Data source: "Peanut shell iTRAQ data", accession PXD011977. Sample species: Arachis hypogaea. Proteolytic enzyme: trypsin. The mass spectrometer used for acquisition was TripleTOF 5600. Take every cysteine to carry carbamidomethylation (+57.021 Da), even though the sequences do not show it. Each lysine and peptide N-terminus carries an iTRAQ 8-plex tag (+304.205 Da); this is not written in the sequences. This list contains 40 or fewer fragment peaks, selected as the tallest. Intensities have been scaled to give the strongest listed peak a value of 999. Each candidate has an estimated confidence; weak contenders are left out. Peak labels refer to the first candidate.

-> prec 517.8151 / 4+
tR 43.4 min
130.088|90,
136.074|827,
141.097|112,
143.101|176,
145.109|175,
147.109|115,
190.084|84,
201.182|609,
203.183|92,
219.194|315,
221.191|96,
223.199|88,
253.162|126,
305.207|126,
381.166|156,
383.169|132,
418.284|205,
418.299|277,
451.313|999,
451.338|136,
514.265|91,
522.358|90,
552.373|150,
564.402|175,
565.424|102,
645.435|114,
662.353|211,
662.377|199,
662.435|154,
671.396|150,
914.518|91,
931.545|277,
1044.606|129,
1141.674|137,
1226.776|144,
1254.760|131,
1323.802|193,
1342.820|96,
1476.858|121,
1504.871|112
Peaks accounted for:
451.31	y1
564.40	y2
418.30	b1
662.38	b3
931.55	b5
1044.61	b6
1141.67	b7
1254.76	b8
671.40	b9²⁺
1504.87	b10
914.52	b5-NH3
1323.80	b9-H2O
1226.78	a8
1476.86	a10
514.27	internal EDLR
136.07	imm. Y
305.21	tag ion
Peptide candidates: {"LEDLRIPISYIK": "99%"}
Formula: C82[13C]14H162N22[15N]2O25; Mass error: -11.6 ppm; Matched intensity: 54%; Backbone bonds with an ion: 9 of 11; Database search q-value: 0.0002; Residues whose order the peaks leave open: E2-D3, L4-R5